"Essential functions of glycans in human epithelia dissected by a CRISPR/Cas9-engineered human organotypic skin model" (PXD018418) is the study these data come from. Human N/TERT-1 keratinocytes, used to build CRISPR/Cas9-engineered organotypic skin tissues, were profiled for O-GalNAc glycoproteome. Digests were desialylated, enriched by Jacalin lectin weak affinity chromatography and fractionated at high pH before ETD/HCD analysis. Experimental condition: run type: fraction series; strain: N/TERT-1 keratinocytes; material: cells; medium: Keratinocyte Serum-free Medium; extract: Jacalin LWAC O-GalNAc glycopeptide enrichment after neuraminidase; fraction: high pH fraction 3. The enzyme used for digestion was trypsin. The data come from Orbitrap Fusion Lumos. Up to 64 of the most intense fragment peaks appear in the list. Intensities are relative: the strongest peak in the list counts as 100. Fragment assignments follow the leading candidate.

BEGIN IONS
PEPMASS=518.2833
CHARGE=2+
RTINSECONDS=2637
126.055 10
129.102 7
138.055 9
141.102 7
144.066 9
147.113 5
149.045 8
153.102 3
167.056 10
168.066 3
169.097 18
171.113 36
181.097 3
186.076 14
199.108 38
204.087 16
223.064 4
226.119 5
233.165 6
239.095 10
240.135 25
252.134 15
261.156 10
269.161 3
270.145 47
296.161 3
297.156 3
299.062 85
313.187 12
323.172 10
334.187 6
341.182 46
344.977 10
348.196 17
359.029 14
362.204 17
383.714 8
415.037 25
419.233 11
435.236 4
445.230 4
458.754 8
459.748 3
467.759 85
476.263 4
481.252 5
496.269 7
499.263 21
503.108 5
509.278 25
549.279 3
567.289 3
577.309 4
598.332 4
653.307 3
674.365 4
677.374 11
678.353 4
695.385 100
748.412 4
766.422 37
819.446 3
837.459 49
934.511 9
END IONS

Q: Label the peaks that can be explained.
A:
147.113,y1+ +K
261.156,y2+ +N
362.204,y3+ +T
499.263,y4+ +H
598.332,y5+ +V
695.385,y6+ +P
348.196,y6++
766.422,y7+ +A
383.714,y7++
837.459,y8+ +A
419.233,y8++
934.511,y9+ +P
467.759,y9++
199.108,b2+ +TP
270.145,b3+ +A
341.182,b4+ +A
674.365,b7+ +PVH
445.230,b9++ +TN
129.102,y1-H2O+
481.252,y4-H2O+
677.374,y6-H2O+
678.353,y6-NH3+
748.412,y7-H2O+
819.446,y8-H2O+
458.754,y9-H2O++
181.097,b2-H2O+
252.134,b3-H2O+
323.172,b4-H2O+
171.113,a2+
313.187,a4+
509.278,parent-H2O++
141.102,PA-CO internal
169.097,PA internal
240.135,PAA internal
334.187,PVH internal
435.236,PVHT internal
549.279,PVHTN internal

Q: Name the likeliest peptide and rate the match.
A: TPAAPVHTNK [near certain]

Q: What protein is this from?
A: Putative divalent cation/proton antiporter TMEM165 (TMEM165, Q9HC07), residues 73 to 82.

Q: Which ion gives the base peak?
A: Identity of m/z 695.385: y6+ - the last 6 residues (PVHTNK), charge 1+.

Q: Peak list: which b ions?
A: b2, b3, b4, b7 and b9.

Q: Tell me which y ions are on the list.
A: y1, y2, y3, y4, y5, y6, y7, y8 and y9.